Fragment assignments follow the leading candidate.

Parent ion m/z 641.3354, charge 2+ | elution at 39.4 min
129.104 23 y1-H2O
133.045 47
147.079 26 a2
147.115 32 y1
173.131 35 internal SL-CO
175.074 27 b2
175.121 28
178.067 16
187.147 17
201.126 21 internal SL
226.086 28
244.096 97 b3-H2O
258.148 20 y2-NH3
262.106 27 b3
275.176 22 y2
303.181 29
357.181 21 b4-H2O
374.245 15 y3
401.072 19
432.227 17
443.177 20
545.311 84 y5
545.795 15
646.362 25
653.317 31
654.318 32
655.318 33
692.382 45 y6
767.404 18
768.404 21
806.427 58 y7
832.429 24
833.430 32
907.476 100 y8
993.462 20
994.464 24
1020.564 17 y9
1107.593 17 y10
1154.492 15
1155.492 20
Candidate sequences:
  SSSLTNFGNVQK [confident]
Modifications: none | Monoisotopic mass: 1280.6361 Da | Mass error: +15.7 ppm | Share of listed intensity explained: 56% | Backbone bonds with an ion: 9 of 11 | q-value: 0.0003 | Precursor neutral mass: 1280.656 Da
Probably mixed in: HGM[Oxidation]TPIIC[Carbamidomethyl]C[Carbamidomethyl]GETLEQR, charge 3, m/z 639.97; its peaks: y1 175.121, y2 303.181, y3 432.227, b4 443.177, y5 646.362, b6 653.317, y7 832.429

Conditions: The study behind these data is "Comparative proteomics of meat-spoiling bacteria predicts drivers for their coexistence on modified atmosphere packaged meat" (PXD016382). Peptides were produced with trypsin as the protease. Acquisition: HCD on Q Exactive HF-X.